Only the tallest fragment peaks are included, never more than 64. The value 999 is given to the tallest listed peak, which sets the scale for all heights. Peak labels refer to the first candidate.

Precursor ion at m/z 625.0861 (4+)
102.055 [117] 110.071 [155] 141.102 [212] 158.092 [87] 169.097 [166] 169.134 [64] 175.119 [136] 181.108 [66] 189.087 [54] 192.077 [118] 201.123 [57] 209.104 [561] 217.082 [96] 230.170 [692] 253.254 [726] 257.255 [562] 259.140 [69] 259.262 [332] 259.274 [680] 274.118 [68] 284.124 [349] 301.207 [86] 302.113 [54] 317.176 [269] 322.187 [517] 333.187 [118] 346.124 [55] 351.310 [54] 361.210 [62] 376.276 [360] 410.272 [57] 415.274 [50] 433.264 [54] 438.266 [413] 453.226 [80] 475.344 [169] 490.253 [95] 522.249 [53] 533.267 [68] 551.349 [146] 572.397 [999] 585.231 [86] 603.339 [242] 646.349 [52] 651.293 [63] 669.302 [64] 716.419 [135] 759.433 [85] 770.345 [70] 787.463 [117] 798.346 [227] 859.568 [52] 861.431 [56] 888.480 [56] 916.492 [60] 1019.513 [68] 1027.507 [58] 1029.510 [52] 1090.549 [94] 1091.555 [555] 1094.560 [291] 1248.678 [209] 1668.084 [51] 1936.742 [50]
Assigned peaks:
376.276 → y1
475.344 → y2
572.397 → y3
209.104 → b2
322.187 → b3
453.226 → b4
669.302 → b6
798.346 → b7
522.249 → b5-18
651.293 → b6-18
181.108 → a2
770.345 → a7
284.124 → int. PAD
346.124 → int. SEE
585.231 → int. PADWD
102.055 → imm(E)
110.071 → imm(H)
230.170 → intact tag
Ranked matches:
- AHLMSEEVPADWDSK[TMT6plex]PVK[TMT6plex] [90%]
Chemical formula: C106[13C]8H179N25[15N]2O33S
Calculated mass: 2496.3088 Da
Mass error: +2.6 ppm
Explained intensity: 39%
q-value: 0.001
Stretches of unproven order: A1-H2, S5-E6, V8-K15

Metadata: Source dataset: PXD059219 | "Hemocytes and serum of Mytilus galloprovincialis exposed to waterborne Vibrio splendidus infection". The sample is from Mytilus galloprovincialis. Conditions of this sample: run type: fraction series; material: hemocytes; tmt mix: 5 control and 5 Vibrio splendidus infected pools; fraction: high pH fraction 4. Cleavage enzyme: trypsin. The instrument used was LTQ Orbitrap Elite.